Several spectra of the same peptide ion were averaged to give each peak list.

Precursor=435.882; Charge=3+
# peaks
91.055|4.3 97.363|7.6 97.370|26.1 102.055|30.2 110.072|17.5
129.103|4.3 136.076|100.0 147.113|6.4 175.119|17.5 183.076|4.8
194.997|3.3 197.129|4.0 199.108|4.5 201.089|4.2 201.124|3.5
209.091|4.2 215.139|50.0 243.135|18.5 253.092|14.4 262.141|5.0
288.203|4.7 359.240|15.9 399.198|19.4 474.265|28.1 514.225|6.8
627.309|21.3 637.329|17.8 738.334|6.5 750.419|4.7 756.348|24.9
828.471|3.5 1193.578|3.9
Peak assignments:
102.055  a1
136.076  immonium Y
175.119  y1
183.076  b2-18
201.089  b2
215.139  int EI-28
243.135  int EI
288.203  y2
359.240  y3
474.265  y4
637.329  y5
750.419  y6
Peptide call: EAEPEIYN[Deamidated]AIR
Reliability: 0.99
Runners-up: none
Formula: C57H88N14O21
Share of listed intensity explained: 61%
Taxon: Escherichia coli
Stretches of unproven order: E1-A2, E3-E5

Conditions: Organism of origin: Escherichia coli. Fragmentation = HCD.